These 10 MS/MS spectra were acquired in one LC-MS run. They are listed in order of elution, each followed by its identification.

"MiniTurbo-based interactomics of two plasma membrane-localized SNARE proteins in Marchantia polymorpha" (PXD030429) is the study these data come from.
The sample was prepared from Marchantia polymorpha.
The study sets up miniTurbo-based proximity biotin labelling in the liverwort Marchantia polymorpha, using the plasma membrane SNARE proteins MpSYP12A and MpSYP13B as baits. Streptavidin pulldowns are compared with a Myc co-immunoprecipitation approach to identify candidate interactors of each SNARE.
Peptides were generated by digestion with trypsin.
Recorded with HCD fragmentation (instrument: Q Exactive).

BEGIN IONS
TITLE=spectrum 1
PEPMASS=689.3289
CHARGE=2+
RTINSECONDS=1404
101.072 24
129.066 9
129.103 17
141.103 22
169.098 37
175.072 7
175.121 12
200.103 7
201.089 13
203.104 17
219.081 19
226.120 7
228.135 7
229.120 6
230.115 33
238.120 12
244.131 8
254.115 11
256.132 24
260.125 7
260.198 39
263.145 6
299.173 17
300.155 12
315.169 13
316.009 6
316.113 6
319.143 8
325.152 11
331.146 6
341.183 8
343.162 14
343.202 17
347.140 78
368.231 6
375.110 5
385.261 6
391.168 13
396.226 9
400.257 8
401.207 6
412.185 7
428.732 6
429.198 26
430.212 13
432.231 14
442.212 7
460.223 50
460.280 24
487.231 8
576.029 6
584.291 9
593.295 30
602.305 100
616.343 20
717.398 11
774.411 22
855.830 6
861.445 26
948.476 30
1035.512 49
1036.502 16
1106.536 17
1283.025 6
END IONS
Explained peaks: 175.121: y1 +R; 385.261: y3 +PI; 616.343: y6 +GSS; 717.398: y7 +T; 774.411: y8 +G; 861.445: y9 +S; 948.476: y10 +S; 1035.512: y11 +S; 1106.536: y12 +A; 602.305: y13^2 +P; 175.072: b2 +SS; 343.162: b4 +PA; 368.231: y3-17; 593.295: y13-18^2; 254.115: b3-18; 325.152: b4-18; 412.185: b5-18; 244.131: a3; 315.169: a4; 238.120: int. SPA-18; 256.132: int. SPA
Call: SSPASSSGTGSSPIR - probable
PTMs: none

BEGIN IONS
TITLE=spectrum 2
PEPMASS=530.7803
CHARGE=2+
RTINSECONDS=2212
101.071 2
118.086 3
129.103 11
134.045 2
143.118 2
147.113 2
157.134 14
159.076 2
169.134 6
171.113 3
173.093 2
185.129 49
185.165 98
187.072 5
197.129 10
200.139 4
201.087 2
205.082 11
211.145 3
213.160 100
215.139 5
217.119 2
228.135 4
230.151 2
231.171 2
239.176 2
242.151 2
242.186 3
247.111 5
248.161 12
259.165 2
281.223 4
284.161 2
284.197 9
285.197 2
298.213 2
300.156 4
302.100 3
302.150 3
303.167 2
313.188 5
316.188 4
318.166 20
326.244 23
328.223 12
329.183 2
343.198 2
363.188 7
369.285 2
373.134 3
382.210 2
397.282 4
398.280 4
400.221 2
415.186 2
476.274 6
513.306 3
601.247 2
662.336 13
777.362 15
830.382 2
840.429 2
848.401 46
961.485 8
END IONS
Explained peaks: 147.113: y1 +K; 248.161: y2 +T; 363.188: y3 +D; 476.274: y4 +L; 662.336: y6 +GE; 777.362: y7 +D; 848.401: y8 +A; 961.485: y9 +L; 213.160: b2 +VL; 284.197: b3 +A; 129.103: y1-18; 230.151: y2-18; 185.165: a2; 157.134: int. LA-28; 159.076: int. AD-28; 185.129: int. LA; 187.072: int. AD; 300.156: int. LAD; 302.100: int. DGE; 373.134: int. ADGE; 415.186: int. DGEL
Call: VLADGELDTK - confident
PTMs: none

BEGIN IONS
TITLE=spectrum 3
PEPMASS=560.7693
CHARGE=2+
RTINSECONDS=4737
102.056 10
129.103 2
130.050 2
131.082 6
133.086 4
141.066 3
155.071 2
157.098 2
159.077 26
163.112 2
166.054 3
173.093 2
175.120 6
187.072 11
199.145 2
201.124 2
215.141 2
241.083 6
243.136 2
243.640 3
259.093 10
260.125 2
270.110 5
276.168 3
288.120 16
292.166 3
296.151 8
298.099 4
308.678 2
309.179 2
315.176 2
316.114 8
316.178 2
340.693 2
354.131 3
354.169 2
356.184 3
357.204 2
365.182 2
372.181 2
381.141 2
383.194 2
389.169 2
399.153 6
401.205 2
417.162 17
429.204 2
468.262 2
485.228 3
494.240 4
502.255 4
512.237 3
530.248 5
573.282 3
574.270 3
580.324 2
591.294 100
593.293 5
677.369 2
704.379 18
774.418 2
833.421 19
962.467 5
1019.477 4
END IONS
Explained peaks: 175.120: y1 +R; 276.168: y2 +T; 494.240: y4 +SM; 591.294: y5 +P; 296.151: y5^2; 704.379: y6 +L; 833.421: y7 +E; 962.467: y8 +E; 1019.477: y9 +G; 159.077: b2 +TG; 288.120: b3 +E; 417.162: b4 +E; 530.248: b5 +L; 573.282: y5-18; 574.270: y5-17; 141.066: b2-18; 270.110: b3-18; 399.153: b4-18; 512.237: b5-18; 131.082: a2; 260.125: a3; 389.169: a4; 502.255: a5; 187.072: int. GE; 215.141: int. EL-28; 241.083: int. EE-18; 243.136: int. EL; 259.093: int. EE; 316.114: int. GEE; 354.169: int. EEL-18; 372.181: int. EEL; 102.056: immonium E
Call: TGEELPSMTR - confident
PTMs: none

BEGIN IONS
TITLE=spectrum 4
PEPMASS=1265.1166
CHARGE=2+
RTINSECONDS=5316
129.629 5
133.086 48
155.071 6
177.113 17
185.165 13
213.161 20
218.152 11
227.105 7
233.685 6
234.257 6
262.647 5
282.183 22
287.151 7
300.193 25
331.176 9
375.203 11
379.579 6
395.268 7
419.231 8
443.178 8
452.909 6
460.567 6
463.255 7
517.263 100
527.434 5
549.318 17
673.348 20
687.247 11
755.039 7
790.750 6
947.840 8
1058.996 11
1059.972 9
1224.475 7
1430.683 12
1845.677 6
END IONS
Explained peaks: 218.152: y2 +AK; 517.263: y5 +PSD; 673.348: y7 +GV; 1058.996: y21^2; 213.161: b2 +LV; 300.193: b3 +S; 282.183: b3-18; 395.268: b4-18; 185.165: a2; 227.105: int. PE; 443.178: int. PETD; 687.247: int. PETDDE
Call: LVSLPETDDEPTSNSASLGVPSDAK - probable
PTMs: none

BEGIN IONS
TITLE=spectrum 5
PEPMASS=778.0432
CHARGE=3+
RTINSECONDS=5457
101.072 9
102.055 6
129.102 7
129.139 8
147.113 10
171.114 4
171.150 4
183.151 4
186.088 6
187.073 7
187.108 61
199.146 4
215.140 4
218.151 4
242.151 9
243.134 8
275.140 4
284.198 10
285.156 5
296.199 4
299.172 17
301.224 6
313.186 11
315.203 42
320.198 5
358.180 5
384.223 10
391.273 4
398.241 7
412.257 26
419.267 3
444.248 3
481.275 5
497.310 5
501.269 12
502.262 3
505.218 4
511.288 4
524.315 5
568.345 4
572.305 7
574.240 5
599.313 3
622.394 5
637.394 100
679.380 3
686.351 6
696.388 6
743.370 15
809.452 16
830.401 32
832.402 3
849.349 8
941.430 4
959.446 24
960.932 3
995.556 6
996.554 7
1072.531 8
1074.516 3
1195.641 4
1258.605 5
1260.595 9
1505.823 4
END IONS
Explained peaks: 147.113: y1 +K; 218.151: y2 +A; 315.203: y3 +P; 444.248: y4 +E; 501.269: y5 +G; 572.305: y6 +A; 686.351: y7 +N; 743.370: y8 +G; 830.401: y9 +S; 959.446: y10 +E; 1072.531: y11 +L; 1258.605: y13 +GE; 960.932: y19^2; 171.114: b2 +LG; 284.198: b3 +I; 412.257: b4 +Q; 622.394: b6 +PI; 1260.595: b12; 129.102: y1-18; 941.430: y10-18; 299.172: int. GIQ; 358.180: int. PIM(+15.99); 505.218: int. PIM(+15.99)M(+15.99); 101.072: immonium Q; 102.055: immonium E
Call: LGIQPIM(+15.99)M(+15.99)SAGELESGNAGEPAK - confident
PTMs: oxidation on M7 and oxidation on M8

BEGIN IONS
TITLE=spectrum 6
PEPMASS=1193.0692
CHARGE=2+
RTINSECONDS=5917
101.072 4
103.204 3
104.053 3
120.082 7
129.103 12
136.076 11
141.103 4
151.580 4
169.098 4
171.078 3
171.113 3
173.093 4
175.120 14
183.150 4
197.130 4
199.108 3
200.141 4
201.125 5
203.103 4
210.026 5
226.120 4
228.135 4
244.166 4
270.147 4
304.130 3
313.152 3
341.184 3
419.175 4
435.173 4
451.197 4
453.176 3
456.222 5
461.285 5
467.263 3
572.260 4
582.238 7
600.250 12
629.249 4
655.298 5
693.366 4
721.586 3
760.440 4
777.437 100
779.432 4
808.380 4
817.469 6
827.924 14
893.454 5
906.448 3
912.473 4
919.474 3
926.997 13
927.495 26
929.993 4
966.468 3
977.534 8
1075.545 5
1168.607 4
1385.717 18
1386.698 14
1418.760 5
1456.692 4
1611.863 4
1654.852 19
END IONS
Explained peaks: 175.120: y1 +R; 461.285: y4 +ASK; 760.440: y7 +AVE; 817.469: y8 +G; 1075.545: y10 +EE; 1385.717: y13 +PNV; 693.366: y13^2; 1654.852: y16 +PTA; 827.924: y16^2; 893.454: y17^2 +M; 453.176: b4; 600.250: b5 +F; 435.173: b4-18; 582.238: b5-18; 572.260: a5; 228.135: int. GAV; 270.147: int. PTA; 104.053: immonium M; 120.082: immonium F; 136.076: immonium Y
Call: MGYTFMPTAPNVEEGAVEASKR - probable
PTMs: none

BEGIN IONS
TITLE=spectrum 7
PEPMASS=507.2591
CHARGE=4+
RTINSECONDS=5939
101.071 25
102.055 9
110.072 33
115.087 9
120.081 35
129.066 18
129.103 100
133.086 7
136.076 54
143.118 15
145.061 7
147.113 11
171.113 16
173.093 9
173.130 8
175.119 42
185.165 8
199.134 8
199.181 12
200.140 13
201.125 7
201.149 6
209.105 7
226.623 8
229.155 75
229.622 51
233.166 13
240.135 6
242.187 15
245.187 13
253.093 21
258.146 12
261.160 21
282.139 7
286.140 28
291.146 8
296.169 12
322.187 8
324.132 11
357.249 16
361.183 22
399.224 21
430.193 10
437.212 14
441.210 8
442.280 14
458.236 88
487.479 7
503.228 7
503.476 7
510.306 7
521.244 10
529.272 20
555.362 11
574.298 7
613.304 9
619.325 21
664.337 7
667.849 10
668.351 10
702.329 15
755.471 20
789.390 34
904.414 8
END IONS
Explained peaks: 175.119: y1 +R; 361.183: y3 +AD; 458.236: y4 +P; 229.622: y4^2; 529.272: y5 +A; 789.390: y7 +PY; 904.414: y8 +D; 521.244: y9^2 +H; 613.304: y11^2 +IA; 200.140: b2 +AK; 574.298: b6; 619.325: b12^2; 667.849: b13^2 +P; 441.210: y4-17; 240.135: b3-17; 120.081: b3-18^2; 510.306: b6-64; 143.118: int. GL-28; 171.113: int. GL; 209.105: int. AH; 253.093: int. HD; 322.187: int. IAH; 324.132: int. AHD; 437.212: int. IAHD; 101.071: immonium Q; 110.072: immonium H; 136.076: immonium Y; 668.351: b13^2 M+1
Call: AKGLGM(+15.99)QVIAHDPYAPADR - confident
PTMs: oxidation on M6

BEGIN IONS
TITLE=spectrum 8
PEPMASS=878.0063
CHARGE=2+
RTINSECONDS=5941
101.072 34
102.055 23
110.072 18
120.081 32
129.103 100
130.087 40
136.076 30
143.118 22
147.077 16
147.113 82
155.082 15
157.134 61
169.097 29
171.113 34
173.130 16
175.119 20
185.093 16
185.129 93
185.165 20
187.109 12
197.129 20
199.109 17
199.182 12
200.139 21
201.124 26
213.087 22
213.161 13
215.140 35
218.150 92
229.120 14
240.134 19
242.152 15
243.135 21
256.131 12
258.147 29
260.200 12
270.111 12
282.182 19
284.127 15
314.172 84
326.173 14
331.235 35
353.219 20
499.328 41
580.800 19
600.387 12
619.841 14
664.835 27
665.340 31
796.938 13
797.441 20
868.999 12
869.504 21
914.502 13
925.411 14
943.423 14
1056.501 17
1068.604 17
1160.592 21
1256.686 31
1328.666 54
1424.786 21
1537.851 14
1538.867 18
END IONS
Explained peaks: 147.113: y1 +K; 218.150: y2 +A; 331.235: y3 +L; 499.328: y5 +PA; 171.113: b2 +VA; 258.147: b3 +S; 1068.604: b10; 1256.686: b12 +TS; 1424.786: b14 +PA; 1537.851: b15 +L; 129.103: y1-18; 130.087: y1-17; 200.139: y2-18; 201.124: y2-17; 240.134: b3-18; 353.219: b4-18; 619.841: b12-18^2; 143.118: a2; 868.999: precursor-18^2; 869.504: precursor-17^2; 256.131: int. SPA; 282.182: int. PAL; 102.055: immonium E; 1538.867: b15 M+1
Call: VASLLEGRLETSPALAK - probable
PTMs: none
Another precursor seems to contribute: AIELPDAMENAGAALIR/2 at m/z 877.96, with 175.119: y1; 185.129: b2; 314.172: b3; 600.387: y6; 914.502: y9; 1328.666: y13

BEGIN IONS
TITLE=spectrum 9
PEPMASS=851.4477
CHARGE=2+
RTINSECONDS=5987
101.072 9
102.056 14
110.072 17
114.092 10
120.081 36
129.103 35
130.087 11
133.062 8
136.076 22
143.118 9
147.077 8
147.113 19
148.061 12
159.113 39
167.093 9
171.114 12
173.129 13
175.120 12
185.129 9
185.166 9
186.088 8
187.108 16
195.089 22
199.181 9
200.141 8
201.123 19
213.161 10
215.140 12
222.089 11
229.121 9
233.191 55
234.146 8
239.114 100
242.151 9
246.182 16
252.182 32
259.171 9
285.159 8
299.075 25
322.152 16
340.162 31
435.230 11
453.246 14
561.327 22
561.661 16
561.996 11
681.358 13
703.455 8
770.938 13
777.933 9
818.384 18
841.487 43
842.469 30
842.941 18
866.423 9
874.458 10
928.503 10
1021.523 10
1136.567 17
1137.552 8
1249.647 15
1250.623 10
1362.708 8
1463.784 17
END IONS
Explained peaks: 147.113: y1 +K; 246.182: y2 +V; 874.458: y9; 1021.523: y10 +F; 1136.567: y11 +D; 1249.647: y12 +L; 1463.784: y14 +TL; 239.114: b2 +TH; 340.162: b3 +T; 453.246: b4 +L; 681.358: b6 +LD; 129.103: y1-18; 130.087: y1-17; 322.152: b3-18; 842.941: precursor-17^2; 285.159: int. GGGL; 102.056: immonium E; 110.072: immonium H; 120.081: immonium F
Call: THTLLDFTNGGGLEVK - confident
PTMs: none

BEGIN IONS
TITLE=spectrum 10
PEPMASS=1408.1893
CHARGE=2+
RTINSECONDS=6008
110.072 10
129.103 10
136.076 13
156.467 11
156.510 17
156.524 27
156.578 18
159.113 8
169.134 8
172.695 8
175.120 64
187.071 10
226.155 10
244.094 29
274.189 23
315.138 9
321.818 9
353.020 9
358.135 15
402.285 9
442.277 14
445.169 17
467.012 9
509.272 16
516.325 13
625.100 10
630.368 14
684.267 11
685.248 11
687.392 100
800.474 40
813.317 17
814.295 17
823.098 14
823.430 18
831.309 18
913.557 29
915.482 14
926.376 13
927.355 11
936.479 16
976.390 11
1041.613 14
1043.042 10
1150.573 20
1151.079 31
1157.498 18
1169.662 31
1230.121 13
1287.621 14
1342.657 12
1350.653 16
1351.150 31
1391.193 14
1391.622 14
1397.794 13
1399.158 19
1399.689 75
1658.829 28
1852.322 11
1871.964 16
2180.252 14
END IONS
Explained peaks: 175.120: y1 +R; 274.189: y2 +V; 402.285: y3 +K; 516.325: y4 +N; 630.368: y5 +N; 687.392: y6 +G; 800.474: y7 +L; 913.557: y8 +L; 1041.613: y9 +Q; 1169.662: y10 +Q; 1397.794: y12 +EV; 1871.964: y16; 936.479: y16^2; 1150.573: y20^2; 1350.653: y24^2; 244.094: b2 +DQ; 358.135: b3 +N; 445.169: b4 +S; 831.309: b8; 1157.498: b11 +INV; 684.267: b7-18; 685.248: b7-17; 813.317: b8-18; 814.295: b8-17; 926.376: b9-18; 927.355: b9-17; 1399.158: precursor-18^2; 1399.689: precursor-17^2; 187.071: int. GE; 1151.079: y20^2 M+1; 1351.150: y24^2 M+1
Call: DQNSAGEEINVTC(+57.02)EVQQLLGNNKVR - confident
PTMs: carbamidomethylation on C13